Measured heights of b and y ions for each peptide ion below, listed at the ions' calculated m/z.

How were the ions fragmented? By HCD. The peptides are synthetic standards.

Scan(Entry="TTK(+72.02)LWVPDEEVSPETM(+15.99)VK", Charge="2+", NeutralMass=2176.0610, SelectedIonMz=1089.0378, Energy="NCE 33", mz_array=np.array([147.113,403.219,494.264,516.303,702.382,720.360,801.451,807.392,906.460,1164.545,1376.625,1475.693]), intensity_array=np.array([139,640,95,485,190,590,293,290,141,91,999,254]), assignment=["y1","b3","y4","b4","b5","y6","b6","y7","y8","y10","y12","y13"])

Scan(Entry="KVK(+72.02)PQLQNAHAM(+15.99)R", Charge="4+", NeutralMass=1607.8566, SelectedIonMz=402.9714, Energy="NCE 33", mz_array=np.array([175.119,256.166,393.191,540.314,591.296,601.287,653.398,715.330]), intensity_array=np.array([999,184,153,176,160,123,123,155]), assignment=["y1","b6^3","y3","b9^2","y10^2","y5","b5","y6"])

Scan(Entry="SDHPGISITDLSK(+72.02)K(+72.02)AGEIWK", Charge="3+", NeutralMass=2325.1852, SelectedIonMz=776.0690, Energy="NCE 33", mz_array=np.array([147.113,333.192,340.125,446.276,494.199,512.241,552.308,575.319,595.824,607.283,632.340,694.315,703.377,712.357,807.400,812.415,876.444,903.493,908.447,1023.474,1090.547,1103.609,1136.558,1190.642,1223.590,1303.726,1418.753,1423.706]), intensity_array=np.array([393,655,183,267,56,62,157,97,66,261,656,195,999,29,132,44,50,907,84,685,42,372,219,559,257,36,40,168]), assignment=["y1","y2","b3","y3","b5","b10^2","y8^2","y4","y9^2","b6","y5","b7","y6","b13^2","b8","b14^2","b16^2","y7","b9","b10","b19^2","y8","b11","y9","b12","y10","y11","b13"])

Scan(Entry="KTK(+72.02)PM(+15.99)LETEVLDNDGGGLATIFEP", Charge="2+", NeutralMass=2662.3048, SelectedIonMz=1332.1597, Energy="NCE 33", mz_array=np.array([116.071,430.266,527.319,787.438,1017.529,1146.571,1245.640,1358.724,1473.750]), intensity_array=np.array([424,285,342,271,343,681,999,373,445]), assignment=["y1","b3","b4","b6","b8","b9","b10","b11","b12"])

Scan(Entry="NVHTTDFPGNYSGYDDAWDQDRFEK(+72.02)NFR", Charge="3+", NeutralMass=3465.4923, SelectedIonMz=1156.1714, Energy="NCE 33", mz_array=np.array([175.119,214.119,322.187,351.178,436.230,452.225,534.783,592.296,636.346,656.326,668.300,765.389,806.879,815.368,842.397,899.911,912.457,1067.467,1068.558,1110.983,1192.514,1249.536,1278.028,1278.047,1311.644,1326.573,1400.107,1508.144,1558.668,1683.787]), intensity_array=np.array([468,54,77,726,78,251,313,47,315,524,361,125,63,119,999,658,236,138,215,113,79,100,158,158,300,820,564,170,264,97]), assignment=["y1","b2","y2","b3","y3","b4","y7^2","y8^2","y4","y9^2","b6","y5","y11^2","b7","y12^2","y13^2","y6","y16^2","y7","y17^2","y18^2","y19^2","b22^2","y20^2","y9","y21^2","y22^2","y24^2","y25^2","y12"])

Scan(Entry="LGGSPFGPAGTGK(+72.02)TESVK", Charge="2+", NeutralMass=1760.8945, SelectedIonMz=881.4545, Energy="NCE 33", mz_array=np.array([147.113,228.134,315.166,563.304,820.441,921.489,978.510,1146.600,1203.622,1447.743]), intensity_array=np.array([816,674,753,433,423,336,999,811,673,292]), assignment=["y1","b3","b4","y5","y7","y8","y9","y11","y12","y14"])

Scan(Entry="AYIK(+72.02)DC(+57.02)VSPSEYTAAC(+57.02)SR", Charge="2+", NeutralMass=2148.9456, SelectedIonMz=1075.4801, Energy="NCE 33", mz_array=np.array([175.119,235.108,262.151,348.192,548.308,663.335,1602.652]), intensity_array=np.array([605,999,207,278,343,253,221]), assignment=["y1","b2","y2","b3","b4","b5","y14"])

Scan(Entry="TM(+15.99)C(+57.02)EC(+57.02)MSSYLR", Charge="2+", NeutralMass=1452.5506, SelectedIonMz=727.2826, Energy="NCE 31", mz_array=np.array([175.119,249.090,288.203,451.266,458.704,538.298,625.330,756.371]), intensity_array=np.array([794,999,179,161,140,247,734,462]), assignment=["y1","b2","y2","y3","y7^2","y4","y5","y6"])

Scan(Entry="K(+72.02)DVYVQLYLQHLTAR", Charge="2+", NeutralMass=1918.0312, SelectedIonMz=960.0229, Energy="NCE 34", mz_array=np.array([175.119,246.156,316.150,347.204,415.219,460.288,501.280,578.282,597.347,671.385,677.350,725.405,752.917,805.409,838.489,918.493,1001.553,1081.556,1114.637,1242.695,1341.764,1504.827,1603.896,1718.922]), intensity_array=np.array([156,69,624,125,999,113,13,189,241,17,75,225,21,48,314,36,589,21,454,824,411,283,74,29]), assignment=["y1","y2","b2","y3","b3","y4","y8^2","b4","y5","y11^2","b5","y6","y12^2","b6","y7","b7","y8","b8","y9","y10","y11","y12","y13","y14"])